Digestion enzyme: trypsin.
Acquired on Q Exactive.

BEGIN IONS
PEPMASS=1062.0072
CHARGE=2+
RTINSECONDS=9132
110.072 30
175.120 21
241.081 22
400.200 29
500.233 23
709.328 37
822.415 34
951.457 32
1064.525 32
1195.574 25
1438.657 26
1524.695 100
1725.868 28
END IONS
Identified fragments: y1 = 175.120 | y3-NH3 = 400.200 | b4 = 500.233 | y5 = 709.328 | y6 = 822.415 | y7 = 951.457 | y8 = 1064.525 | y9 = 1195.574 | y12 = 1524.695
Leading candidate: QLEEVSNQMLELYEQNR
Chance of being right: 0.99
Chemical formula: C89H143N25O33S
Explained intensity: 76%
Bonds covered: 8 of 16
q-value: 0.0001
Observed mass: 2122.000 Da
Stretches of unproven order: Q1-E4, S6-Q8, Y13-N16